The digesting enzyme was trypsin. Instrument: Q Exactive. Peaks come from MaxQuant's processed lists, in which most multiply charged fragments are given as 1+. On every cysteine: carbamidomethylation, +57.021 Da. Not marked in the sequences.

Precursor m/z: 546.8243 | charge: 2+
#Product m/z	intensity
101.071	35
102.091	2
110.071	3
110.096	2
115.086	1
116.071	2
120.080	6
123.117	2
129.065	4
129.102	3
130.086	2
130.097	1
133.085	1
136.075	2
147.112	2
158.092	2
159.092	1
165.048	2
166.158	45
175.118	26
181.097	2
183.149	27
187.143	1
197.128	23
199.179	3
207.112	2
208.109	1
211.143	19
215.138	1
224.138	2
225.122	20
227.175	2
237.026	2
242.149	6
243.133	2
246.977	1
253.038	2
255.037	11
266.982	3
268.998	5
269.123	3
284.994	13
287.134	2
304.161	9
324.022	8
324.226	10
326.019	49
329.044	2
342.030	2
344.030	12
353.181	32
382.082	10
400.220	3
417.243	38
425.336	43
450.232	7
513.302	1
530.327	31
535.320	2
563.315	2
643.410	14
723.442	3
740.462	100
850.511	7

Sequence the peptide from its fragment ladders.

Precursor neutral mass is 1091.634 Da (m/z 546.8243, charge state 2+).

y fragments, read from the C-terminus, starting with one water and one proton (19.018):
y1 175.118: +156.100 = R
y2 304.161: +129.043 = E
y3 417.243: +113.082 = L/I
y4 530.327: +113.084 = L/I
y5 643.410: +113.083 = L/I
y6 740.462: +97.052 = P
Last y ion to MH+: 352.18 = residues not identified by this step

b series, read from the N-terminus, beginning at a proton (1.007):
b? 225.122: +224.115 = residues not identified by this step
b? 353.181: +128.059 = Q
b? 450.232: +97.051 = P
b? 563.315: +113.083 = L/I

Partial sequence: <224.115>QPLLLER. Any L could be I.

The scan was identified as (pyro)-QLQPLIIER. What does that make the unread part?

The gap of 224.115 is (pyro)-QL, calculated 224.116.
Total: 1091.634 Da calculated, 1091.634 Da from the precursor.

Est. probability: 0.99
Labelled peaks: y1 (175.12) | y2 (304.16) | y3 (417.24) | y4 (530.33) | y5 (643.41) | y6 (740.46) | b2 (225.12) | b3 (353.18) | b4 (450.23) | b5 (563.32) | y1-NH3 (158.09) | y2-NH3 (287.13) | y3-NH3 (400.22) | y4-NH3 (513.30) | y6-NH3 (723.44) | y7-H2O (850.51) | b2-H2O (207.11) | a2 (197.13) | a5 (535.32) | internal-PL-CO (183.15) | internal-LI-CO (199.18) | internal-PL (211.14) | internal-IE-CO (215.14) | internal-LI (227.18) | internal-LQ (242.15) | internal-IE (243.13) | internal-PLI (324.23) | imm Q (101.07)